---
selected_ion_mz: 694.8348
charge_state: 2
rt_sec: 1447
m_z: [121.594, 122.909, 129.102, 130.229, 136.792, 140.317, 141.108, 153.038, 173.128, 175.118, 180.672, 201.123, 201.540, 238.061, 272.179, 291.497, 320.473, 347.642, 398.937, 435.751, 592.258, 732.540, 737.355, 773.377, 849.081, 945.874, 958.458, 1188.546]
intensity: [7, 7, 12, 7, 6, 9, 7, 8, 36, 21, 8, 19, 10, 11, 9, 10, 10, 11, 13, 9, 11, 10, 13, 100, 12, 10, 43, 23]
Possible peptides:
  SITEGQPETAAER | 0.90
Formula: C56H93N17O24 | Calculated monoisotopic mass: 1387.6579 Da | Precursor mass error: -2.1 ppm | Explained intensity: 54% | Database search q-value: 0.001 | Organism: Flavobacterium johnsoniae
Matched peaks: 173.128 [a2] | 175.118 [y1] | 201.123 [b2] | 773.377 [y7] | 958.458 [y9] | 1188.546 [y11]

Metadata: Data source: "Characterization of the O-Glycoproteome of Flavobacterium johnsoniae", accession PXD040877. The material is from Flavobacterium johnsoniae UW101. Sample details: strain: UW101; extract: SDS-PAGE gel bands, trypsin digest. Enzyme used for proteolysis: trypsin. The peptides were measured on Orbitrap Fusion Lumos.